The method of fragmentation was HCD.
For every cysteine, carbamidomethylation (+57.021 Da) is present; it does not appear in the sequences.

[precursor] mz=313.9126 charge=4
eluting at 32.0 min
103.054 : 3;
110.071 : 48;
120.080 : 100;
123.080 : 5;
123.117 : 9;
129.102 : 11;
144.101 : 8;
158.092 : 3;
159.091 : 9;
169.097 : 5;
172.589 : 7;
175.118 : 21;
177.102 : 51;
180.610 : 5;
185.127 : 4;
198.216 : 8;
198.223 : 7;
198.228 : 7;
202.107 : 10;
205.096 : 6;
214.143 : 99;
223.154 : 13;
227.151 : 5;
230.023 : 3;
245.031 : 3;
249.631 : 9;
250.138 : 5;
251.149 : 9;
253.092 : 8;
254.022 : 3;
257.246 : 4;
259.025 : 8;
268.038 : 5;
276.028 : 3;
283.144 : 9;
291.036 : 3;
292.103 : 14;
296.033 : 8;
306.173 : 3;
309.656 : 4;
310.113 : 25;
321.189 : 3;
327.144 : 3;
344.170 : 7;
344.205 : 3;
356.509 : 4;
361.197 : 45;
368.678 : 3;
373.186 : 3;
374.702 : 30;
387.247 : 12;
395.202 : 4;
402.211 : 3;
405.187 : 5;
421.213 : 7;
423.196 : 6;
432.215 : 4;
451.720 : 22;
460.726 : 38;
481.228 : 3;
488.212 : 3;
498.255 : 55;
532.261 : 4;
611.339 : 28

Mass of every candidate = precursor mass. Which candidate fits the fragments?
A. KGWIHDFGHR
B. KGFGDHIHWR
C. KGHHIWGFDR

Choice B (KGFGDHIHWR). Series b and y, matched ions: 2 for A, 11 for B and 2 for C.

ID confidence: 99%
Marked peaks:
m/z 110.07: Imm-H
m/z 120.08: Imm-F
m/z 158.09: y1-NH3
m/z 159.09: Imm-W
m/z 169.10: b2-NH3
m/z 172.59: y2-NH3^2+
m/z 175.12: y1
m/z 177.10: internal GF-CO
m/z 205.10: internal GF
m/z 223.15: internal HI-CO
m/z 249.63: y3^2+
m/z 250.14: y5^3+
m/z 251.15: internal HI
m/z 253.09: internal DH
m/z 306.17: y4^2+
m/z 309.66: precursor-NH3^4+
m/z 310.11: internal GDH
m/z 344.17: y2-NH3
m/z 356.51: y8^3+
m/z 361.20: y2
m/z 373.19: b4-NH3
m/z 374.70: y5^2+
m/z 423.20: internal GDHI
m/z 432.22: y6^2+
m/z 451.72: y7-H2O^2+
m/z 460.73: y7^2+
m/z 481.23: y3-NH3
m/z 488.21: b5-NH3
m/z 498.26: y3
m/z 611.34: y4